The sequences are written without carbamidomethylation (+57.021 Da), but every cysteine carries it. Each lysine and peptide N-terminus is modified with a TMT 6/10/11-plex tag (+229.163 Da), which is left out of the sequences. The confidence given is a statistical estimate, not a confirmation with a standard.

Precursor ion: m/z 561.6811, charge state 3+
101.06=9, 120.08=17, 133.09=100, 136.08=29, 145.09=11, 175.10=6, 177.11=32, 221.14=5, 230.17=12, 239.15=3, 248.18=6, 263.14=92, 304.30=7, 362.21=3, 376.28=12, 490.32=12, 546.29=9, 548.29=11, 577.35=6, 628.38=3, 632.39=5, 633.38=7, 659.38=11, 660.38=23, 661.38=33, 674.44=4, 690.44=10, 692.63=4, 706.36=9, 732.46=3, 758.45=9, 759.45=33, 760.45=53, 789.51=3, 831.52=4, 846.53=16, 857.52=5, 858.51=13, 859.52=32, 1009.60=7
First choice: LSFLVGYIANK - 0.99
Mods: only the fixed ones
Formula: C75[13C]8H133N15[15N]2O19
Error: +2.5 ppm
Backbone bonds with an ion: 7 of 10
Source protein: Glutamine--tRNA ligase (Qars1, Q66H61)
Location: 69-79
Measured neutral mass: 1682.021 Da
Peak labels: y1 = 376.28, y2 = 490.32, y4 = 674.44, b3 = 577.35, b4 = 690.44, b5 = 789.51, b6 = 846.53, b7 = 1009.60, imm. F = 120.08, imm. Y = 136.08, whole tag = 230.17

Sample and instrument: The sample under study is from Rattus norvegicus. Sample details: material: adenohypophysis; multiplexed conditions: negative control and GnRH (gonadorelin) treated. Protease used: trypsin. Setup: Q Exactive HF, HCD.